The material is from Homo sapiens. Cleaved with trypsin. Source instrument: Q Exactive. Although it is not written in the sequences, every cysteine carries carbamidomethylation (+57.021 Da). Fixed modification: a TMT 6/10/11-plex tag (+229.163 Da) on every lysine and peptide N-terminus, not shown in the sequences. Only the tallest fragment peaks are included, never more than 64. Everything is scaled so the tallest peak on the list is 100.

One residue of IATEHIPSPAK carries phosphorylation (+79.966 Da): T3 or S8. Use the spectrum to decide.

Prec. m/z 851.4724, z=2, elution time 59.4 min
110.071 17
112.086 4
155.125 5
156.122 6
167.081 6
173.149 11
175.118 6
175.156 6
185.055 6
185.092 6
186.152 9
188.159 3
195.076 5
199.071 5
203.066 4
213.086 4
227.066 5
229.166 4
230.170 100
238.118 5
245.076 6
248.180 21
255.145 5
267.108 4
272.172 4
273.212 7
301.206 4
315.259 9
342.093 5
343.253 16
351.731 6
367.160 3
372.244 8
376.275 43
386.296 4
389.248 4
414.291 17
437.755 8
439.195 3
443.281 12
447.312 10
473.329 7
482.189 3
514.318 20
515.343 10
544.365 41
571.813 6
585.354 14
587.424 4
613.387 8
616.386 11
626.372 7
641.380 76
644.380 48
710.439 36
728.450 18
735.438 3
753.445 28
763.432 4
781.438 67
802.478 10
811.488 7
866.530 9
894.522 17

S8 is the modified position, so the peptide reads IATEHIPS(ph)PAK. Ion(s) b4 at 644.380, b5 at 781.438 and b6 at 894.522: match for S8, no match for T3.

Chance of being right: 0.99
Ion assignments:
110.07	imm. H
230.17	cleaved tag
267.11	internal-EH
315.26	a1
343.25	b1
376.28	y1
386.30	a2
414.29	b2
439.20	internal-ATEH
447.31	y2
515.34	b3
544.37	y3
613.39	y4-H3PO4
616.39	a4
626.37	b4-H2O
644.38	b4
710.44	y5-H3PO4
753.45	a5
763.43	b5-H2O
781.44	b5
802.48	precursor-H3PO4^2
866.53	a6
894.52	b6